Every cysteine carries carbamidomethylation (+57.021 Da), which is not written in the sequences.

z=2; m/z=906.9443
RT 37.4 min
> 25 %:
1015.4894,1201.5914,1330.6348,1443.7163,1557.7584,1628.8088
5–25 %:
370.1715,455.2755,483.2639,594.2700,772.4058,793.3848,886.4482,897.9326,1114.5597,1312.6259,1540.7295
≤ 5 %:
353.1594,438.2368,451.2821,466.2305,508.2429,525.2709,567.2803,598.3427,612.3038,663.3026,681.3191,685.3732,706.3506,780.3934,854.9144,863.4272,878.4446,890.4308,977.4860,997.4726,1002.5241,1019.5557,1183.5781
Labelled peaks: 598.3427 -> y4, 685.3732 -> y5 +S, 772.4058 -> y6 +S, 886.4482 -> y7 +N, 1015.4894 -> y8 +E, 508.2429 -> y8^2, 1114.5597 -> y9 +V, 1201.5914 -> y10 +S, 1330.6348 -> y11 +E, 1443.7163 -> y12 +L, 1557.7584 -> y13 +N, 1628.8088 -> y14 +A, 863.4272 -> y15^2 +P, 370.1715 -> b4, 483.2639 -> b5 +L, 612.3038 -> b6 +E, 997.4726 -> y8-18, 1183.5781 -> y10-18, 1312.6259 -> y11-18, 1540.7295 -> y13-17, 854.9144 -> y15-17^2, 466.2305 -> b5-17, 681.3191 -> b7-18, 780.3934 -> b8-18, 897.9326 -> precursor-18^2, 525.2709 -> int PANLE
Assignment: SPANLESVENSSFYLR
How sure: high
Precursor error: +2.8 ppm
Intensity explained: 90%
Backbone bonds with an ion: 12 of 15
Precursor neutral mass: 1811.874 Da

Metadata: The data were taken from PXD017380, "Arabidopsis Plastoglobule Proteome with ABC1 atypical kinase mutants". Sample: Arabidopsis thaliana. Experimental condition: strain: Col-0; time: 2.5 weeks growth; medium: soil, 16 hour photoperiod. The protease here was trypsin. These spectra were measured on Q Exactive.